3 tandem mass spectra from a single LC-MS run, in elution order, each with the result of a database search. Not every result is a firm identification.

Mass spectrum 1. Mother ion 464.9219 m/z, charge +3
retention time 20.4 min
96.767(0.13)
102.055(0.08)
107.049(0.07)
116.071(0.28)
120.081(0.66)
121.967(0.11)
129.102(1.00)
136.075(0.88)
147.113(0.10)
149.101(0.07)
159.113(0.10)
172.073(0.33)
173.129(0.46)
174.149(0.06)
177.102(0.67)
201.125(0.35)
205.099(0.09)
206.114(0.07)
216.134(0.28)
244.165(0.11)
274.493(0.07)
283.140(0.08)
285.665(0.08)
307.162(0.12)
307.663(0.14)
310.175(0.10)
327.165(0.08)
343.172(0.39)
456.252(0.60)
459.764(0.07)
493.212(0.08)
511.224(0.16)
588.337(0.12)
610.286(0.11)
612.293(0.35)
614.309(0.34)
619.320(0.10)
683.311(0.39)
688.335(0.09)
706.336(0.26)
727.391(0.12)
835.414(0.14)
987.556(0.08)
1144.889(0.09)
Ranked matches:
#1 RADLYSVESKKP | fairly confident, 85%
PTMs: none | Chemical formula: C61H101N17O20 | Intensity explained: 27% | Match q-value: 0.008 | Residues the ladder does not order: R1-D3, S6-V7, E8-K10
Assigned peaks:
116.07  y(1)
244.17  y(2)
588.34  y(5)
343.17  b(3)
456.25  b(4)
619.32  b(5)
285.67  y(5)-H2O 2+
688.34  b(6)-H2O
102.06  E immonium
136.08  Y immonium

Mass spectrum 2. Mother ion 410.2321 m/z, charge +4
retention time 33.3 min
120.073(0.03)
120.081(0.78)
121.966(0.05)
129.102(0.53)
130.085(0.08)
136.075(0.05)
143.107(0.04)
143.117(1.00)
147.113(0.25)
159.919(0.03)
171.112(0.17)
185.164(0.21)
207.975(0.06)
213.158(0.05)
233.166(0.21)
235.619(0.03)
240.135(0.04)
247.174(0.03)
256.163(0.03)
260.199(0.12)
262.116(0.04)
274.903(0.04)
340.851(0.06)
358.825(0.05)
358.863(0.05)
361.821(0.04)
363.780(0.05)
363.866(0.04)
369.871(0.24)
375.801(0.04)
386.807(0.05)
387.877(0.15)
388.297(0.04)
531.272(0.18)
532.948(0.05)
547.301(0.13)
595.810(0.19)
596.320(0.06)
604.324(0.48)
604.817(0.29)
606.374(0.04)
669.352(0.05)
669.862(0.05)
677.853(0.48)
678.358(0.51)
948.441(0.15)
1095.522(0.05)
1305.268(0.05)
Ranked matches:
#1 AVLFNYREQEKLK | fairly confident, 95%
PTMs: none | Chemical formula: C75H120N20O21 | Intensity explained: 69% | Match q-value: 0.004 | Residues the ladder does not order: A1-V2, Y6-E10
Assigned peaks:
147.11  y(1)
260.20  y(2)
388.30  y(3)
547.30  y(8) 2+
604.32  y(9) 2+
677.85  y(10) 2+
171.11  b(2)
129.10  y(1)-H2O
130.09  y(1)-NH3
595.81  y(9)-NH3 2+
669.35  y(10)-NH3 2+
143.12  a(2)
185.16  internal VL-CO
213.16  internal VL
262.12  internal FN
120.08  F immonium
136.08  Y immonium
678.36  y(10) 2+ iso1

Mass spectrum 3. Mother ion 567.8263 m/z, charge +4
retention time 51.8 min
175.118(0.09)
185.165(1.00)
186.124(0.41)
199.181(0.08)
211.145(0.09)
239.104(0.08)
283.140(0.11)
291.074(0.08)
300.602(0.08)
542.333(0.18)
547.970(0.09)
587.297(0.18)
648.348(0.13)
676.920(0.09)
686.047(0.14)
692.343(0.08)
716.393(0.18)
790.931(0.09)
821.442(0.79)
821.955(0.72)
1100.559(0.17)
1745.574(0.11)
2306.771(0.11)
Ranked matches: unknown

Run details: Species sampled: Rattus norvegicus. The study examines how the pesticide and mitochondrial complex I inhibitor tebufenpyrad affects liver cells using proteomics. Primary rat hepatocytes were exposed for 24 hours to tebufenpyrad or a DMSO solvent control in triplicate, and both cell lysates and culture media (secretome) were analysed. Experimental condition: treatment: vehicle (DMSO); dose: 0 µM (1% DMSO); time: 24 h. Digestion: trypsin. MS used: Q Exactive.